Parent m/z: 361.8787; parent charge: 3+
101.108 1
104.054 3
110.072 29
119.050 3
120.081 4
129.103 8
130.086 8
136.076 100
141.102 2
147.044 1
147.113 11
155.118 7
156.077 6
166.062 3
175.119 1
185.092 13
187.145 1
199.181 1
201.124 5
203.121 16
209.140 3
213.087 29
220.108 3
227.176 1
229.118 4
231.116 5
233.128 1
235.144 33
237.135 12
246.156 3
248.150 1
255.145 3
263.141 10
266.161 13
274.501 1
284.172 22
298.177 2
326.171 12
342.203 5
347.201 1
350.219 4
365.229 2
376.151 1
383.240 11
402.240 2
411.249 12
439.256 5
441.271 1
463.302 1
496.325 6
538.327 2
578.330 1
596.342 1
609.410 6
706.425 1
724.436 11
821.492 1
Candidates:
* VYPDIIVHK [confident, 99%]
Elemental formula: C52H82N12O13; Calculated mass: 1082.6124 Da; Mass error: +1.7 ppm; Explained intensity: 85%; Bond coverage: 7 of 8; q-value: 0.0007; Observed mass: 1082.614 Da; Order taken from the database: V1-Y2
Ions assigned: 101.108 immonium K, 110.072 immonium H, 129.103 y1-H2O, 130.086 y1-NH3, 136.076 immonium Y, 147.113 y1, 185.092 internal-PD-CO, 199.181 internal-II-CO, 201.124 internal-DI-CO, 209.140 internal-VH-CO, 213.087 internal-PD, 227.176 internal-II, 229.118 internal-DI, 235.144 a2, 237.135 internal-VH, 263.141 b2, 266.161 y2-H2O, 274.501 y7(3+), 284.172 y2, 326.171 internal-PDI, 342.203 internal-DII, 350.219 internal-IVH, 365.229 y3-H2O, 376.151 internal-YPD, 383.240 y3, 402.240 y7-H2O(2+), 411.249 y7(2+), 439.256 internal-PDII, 441.271 internal-DIIV, 463.302 internal-IIVH, 496.325 y4, 538.327 internal-PDIIV, 609.410 y5, 706.425 y6-H2O, 724.436 y6, 821.492 y7

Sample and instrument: Protease: trypsin. For these measurements the instrument was Q Exactive HF and fragmentation was done by HCD.